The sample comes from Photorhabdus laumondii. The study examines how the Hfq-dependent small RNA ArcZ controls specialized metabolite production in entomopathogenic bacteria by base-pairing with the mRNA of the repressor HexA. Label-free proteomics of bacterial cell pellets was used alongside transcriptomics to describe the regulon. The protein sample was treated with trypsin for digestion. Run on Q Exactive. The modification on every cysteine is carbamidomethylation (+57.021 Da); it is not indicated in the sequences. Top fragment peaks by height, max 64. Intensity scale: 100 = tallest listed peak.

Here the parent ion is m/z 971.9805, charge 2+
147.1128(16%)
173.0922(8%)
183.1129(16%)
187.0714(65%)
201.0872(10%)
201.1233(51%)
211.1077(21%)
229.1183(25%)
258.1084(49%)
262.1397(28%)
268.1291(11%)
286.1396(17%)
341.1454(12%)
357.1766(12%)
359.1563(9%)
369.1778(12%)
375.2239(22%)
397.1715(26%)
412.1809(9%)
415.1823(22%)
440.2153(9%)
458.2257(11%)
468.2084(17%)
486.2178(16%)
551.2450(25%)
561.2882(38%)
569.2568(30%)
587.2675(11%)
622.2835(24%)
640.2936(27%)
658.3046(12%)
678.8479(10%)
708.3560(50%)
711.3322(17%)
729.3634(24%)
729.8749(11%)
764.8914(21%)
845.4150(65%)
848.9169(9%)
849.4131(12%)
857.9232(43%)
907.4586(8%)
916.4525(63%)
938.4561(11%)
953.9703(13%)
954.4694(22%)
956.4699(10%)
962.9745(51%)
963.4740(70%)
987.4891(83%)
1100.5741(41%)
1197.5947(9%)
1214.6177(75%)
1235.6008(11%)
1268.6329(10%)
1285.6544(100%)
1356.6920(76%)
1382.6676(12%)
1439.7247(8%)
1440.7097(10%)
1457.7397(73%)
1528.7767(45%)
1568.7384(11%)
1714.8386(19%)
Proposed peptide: EVGEATAANLAAHFGELDK
Est. probability: 99%
PTMs: none
Molecular formula: C84H131N23O30
Precursor mass error: +1.7 ppm
Share of listed intensity explained: 89%
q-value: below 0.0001
Protein's organism: Photorhabdus laumondii
Precursor neutral mass: 1941.946 Da
Residues the ladder does not order: G15-E16
Fragment ions:
147.1128(16%) "y_1+"
173.0922(8%) "AT internal"
183.1129(16%) "?"
187.0714(65%) "GE internal"
201.0872(10%) "EA internal"
201.1233(51%) "a_2+"
211.1077(21%) "b_2-H2O+"
229.1183(25%) "b_2+"
258.1084(49%) "GEA internal"
262.1397(28%) "y_2+"
268.1291(11%) "b_3-H2O+"
286.1396(17%) "b_3+"
341.1454(12%) "?"
357.1766(12%) "VGEA internal"
359.1563(9%) "GEAT internal"
369.1778(12%) "?"
375.2239(22%) "y_3+"
397.1715(26%) "b_4-H2O+"
412.1809(9%) "?"
415.1823(22%) "b_4+"
440.2153(9%) "?"
458.2257(11%) "a_5+"
468.2084(17%) "b_5-H2O+"
486.2178(16%) "b_5+"
551.2450(25%) "?"
561.2882(38%) "y_5+"
569.2568(30%) "b_6-H2O+"
587.2675(11%) "b_6+"
622.2835(24%) "?"
640.2936(27%) "b_7-H2O+"
658.3046(12%) "b_7+"
678.8479(10%) "y_13++"
708.3560(50%) "y_6+"
711.3322(17%) "b_8-H2O+"
729.3634(24%) "?"
729.8749(11%) "?"
764.8914(21%) "y_15++"
845.4150(65%) "y_7+"
848.9169(9%) "y_17-H2O++"
849.4131(12%) "y_17-NH3++"
857.9232(43%) "y_17++"
907.4586(8%) "y_18++"
916.4525(63%) "y_8+"
938.4561(11%) "b_10-H2O+"
953.9703(13%) "?"
954.4694(22%) "?"
956.4699(10%) "b_10+"
962.9745(51%) "prec-H2O++"
963.4740(70%) "prec-NH3++"
987.4891(83%) "y_9+"
1100.5741(41%) "y_10+"
1197.5947(9%) "y_11-NH3+"
1214.6177(75%) "y_11+"
1235.6008(11%) "b_13+"
1268.6329(10%) "y_12-NH3+"
1285.6544(100%) "y_12+"
1356.6920(76%) "y_13+"
1382.6676(12%) "b_14+"
1439.7247(8%) "?"
1440.7097(10%) "y_14-NH3+"
1457.7397(73%) "y_14+"
1528.7767(45%) "y_15+"
1568.7384(11%) "b_16+"
1714.8386(19%) "y_17+"